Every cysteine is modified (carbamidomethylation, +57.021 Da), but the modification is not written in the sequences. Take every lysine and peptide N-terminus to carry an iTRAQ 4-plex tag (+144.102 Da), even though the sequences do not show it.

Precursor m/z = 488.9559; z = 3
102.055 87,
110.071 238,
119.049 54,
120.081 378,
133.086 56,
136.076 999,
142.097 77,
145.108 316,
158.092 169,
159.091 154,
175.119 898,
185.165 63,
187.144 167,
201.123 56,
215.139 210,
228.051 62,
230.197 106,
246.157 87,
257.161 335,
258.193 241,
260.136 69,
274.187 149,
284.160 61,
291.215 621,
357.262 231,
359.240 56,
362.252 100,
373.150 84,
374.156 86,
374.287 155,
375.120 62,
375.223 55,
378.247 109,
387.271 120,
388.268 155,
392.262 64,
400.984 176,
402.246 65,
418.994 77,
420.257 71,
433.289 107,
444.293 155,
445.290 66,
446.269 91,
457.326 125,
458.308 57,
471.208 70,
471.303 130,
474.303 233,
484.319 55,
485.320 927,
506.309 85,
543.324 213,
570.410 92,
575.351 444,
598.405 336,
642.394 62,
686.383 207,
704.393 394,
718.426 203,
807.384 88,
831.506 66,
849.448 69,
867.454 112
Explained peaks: 175.119 [y1]; 274.187 [y2]; 387.271 [y3]; 474.303 [y4]; 575.351 [y5]; 704.393 [y6]; 867.454 [y7]; 258.193 [b1]; 357.262 [b2]; 485.320 [b3]; 598.405 [b4]; 158.092 [y1-NH3]; 257.161 [y2-NH3]; 686.383 [y6-H2O]; 849.448 [y7-H2O]; 230.197 [a1]; 457.326 [a3]; 570.410 [a4]; 201.123 [internal SL]; 102.055 [immonium E]; 136.076 [immonium Y]; 145.108 [whole tag]
Leading candidate: LVQLYETSLVR (prob. 0.99)
Calculated mass: 1463.8470 Da
Precursor error: -0.7 ppm
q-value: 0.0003
From protein: Dynein axonemal heavy chain 8 (Dnah8, Q91XQ0)
Protein positions: 2352-2362
Protein's organism: Mus musculus
Precursor neutral mass: 1463.846 Da
Stretches of unproven order: none

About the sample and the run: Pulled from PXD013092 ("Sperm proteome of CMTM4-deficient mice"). The sample material stems from Mus musculus. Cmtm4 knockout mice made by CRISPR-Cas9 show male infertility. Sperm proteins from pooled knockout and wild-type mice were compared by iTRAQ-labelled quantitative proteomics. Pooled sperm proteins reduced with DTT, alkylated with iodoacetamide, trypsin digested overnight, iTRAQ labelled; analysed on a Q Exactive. The sample: material: sperm; itraq mix: Cmtm4 knockout and wild type. The digest was prepared with trypsin. MS used: Q Exactive.